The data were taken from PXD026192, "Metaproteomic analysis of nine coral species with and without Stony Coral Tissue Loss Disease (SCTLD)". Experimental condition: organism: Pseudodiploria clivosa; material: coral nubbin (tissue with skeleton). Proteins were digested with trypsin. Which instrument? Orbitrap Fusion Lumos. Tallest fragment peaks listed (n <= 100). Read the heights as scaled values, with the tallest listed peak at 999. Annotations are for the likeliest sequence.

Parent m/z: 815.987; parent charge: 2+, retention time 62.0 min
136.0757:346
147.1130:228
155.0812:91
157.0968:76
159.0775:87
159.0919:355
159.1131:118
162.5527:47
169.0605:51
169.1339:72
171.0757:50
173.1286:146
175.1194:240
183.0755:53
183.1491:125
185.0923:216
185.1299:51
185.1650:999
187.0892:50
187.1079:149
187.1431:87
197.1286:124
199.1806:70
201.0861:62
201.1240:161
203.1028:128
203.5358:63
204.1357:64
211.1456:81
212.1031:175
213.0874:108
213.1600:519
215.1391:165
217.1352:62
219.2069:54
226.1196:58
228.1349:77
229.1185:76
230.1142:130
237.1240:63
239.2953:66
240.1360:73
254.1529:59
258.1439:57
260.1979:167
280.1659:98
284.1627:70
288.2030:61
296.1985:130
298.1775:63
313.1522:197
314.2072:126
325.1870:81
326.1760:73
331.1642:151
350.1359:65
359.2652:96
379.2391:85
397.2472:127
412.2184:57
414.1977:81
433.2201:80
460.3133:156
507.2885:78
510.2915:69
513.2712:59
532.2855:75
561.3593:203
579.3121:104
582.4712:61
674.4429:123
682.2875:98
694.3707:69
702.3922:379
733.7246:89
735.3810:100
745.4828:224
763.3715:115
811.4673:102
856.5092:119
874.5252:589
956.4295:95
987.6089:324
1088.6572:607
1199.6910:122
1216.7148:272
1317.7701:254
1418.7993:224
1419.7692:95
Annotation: 147.1130 (y1) | 173.1286 (int. TV-28) | 183.0755 (int. EA-18) | 185.0923 (int. TT-18) | 185.1299 (int. AL) | 185.1650 (a2) | 187.1431 (int. IT-28) | 197.1286 (int. IT-18) | 201.0861 (int. EA) | 201.1240 (int. TV) | 203.1028 (int. TT) | 212.1031 (int. TQ-18) | 213.1600 (b2) | 215.1391 (int. IT) | 230.1142 (int. TQ) | 260.1979 (y2) | 296.1985 (b3-18) | 313.1522 (int. TTQ-18) | 314.2072 (b3) | 331.1642 (int. TTQ) | 359.2652 (y3) | 397.2472 (b4-18) | 460.3133 (y4) | 561.3593 (y5) | 674.4429 (y6) | 745.4828 (y7) | 856.5092 (y8-18) | 874.5252 (y8) | 987.6089 (y9) | 1088.6572 (y10) | 1199.6910 (y11-17) | 1216.7148 (y11) | 1317.7701 (y12) | 1418.7993 (y13)
Ranking:
1) VITTQTIEALTTVLK | very strong
Modifications: none | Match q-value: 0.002